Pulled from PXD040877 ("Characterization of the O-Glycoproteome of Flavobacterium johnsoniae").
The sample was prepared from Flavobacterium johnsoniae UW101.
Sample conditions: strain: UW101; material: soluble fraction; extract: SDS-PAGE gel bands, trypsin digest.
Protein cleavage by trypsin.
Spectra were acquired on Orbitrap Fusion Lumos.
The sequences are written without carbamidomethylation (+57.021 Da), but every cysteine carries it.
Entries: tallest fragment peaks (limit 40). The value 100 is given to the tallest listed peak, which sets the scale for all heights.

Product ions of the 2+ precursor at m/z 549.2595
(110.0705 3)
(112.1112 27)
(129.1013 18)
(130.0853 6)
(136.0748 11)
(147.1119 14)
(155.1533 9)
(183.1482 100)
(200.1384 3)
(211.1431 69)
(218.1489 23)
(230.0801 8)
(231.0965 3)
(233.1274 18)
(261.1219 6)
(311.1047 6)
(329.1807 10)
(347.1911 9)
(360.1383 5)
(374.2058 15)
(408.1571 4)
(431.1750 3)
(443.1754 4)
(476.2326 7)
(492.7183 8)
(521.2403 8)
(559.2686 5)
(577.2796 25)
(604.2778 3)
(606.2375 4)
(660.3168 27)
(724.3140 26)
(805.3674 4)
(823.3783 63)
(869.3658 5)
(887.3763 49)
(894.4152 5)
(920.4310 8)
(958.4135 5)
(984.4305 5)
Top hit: (+26.02)-LAYM(+15.99)TEEAK (fairly high)
Calculated mass: 1096.5111 Da | Mass error: -6.0 ppm | Cleavages seen: 8 of 8 | Protein's organism: Flavobacterium johnsoniae | Neutral mass: 1096.504 Da
Identified fragments:
(110.0705 3) ?
(112.1112 27) a1
(129.1013 18) y1-H2O
(130.0853 6) y1-NH3
(136.0748 11) imm(Y)
(147.1119 14) y1
(155.1533 9) ?
(183.1482 100) a2
(200.1384 3) y2-H2O
(211.1431 69) b2
(218.1489 23) y2
(230.0801 8) ?
(231.0965 3) int. TE
(233.1274 18) ?
(261.1219 6) ?
(311.1047 6) int. YM(+15.99)
(329.1807 10) y3-H2O
(347.1911 9) y3
(360.1383 5) int. TEE
(374.2058 15) b3
(408.1571 4) ?
(431.1750 3) int. TEEA
(443.1754 4) ?
(476.2326 7) y4
(492.7183 8) ?
(521.2403 8) b4
(559.2686 5) y5-H2O
(577.2796 25) y5
(604.2778 3) b5-H2O
(606.2375 4) ?
(660.3168 27) y6-CH4SO
(724.3140 26) y6
(805.3674 4) ?
(823.3783 63) y7-CH4SO
(869.3658 5) y7-H2O
(887.3763 49) y7
(894.4152 5) y8-CH4SO
(920.4310 8) ?
(958.4135 5) y8
(984.4305 5) ?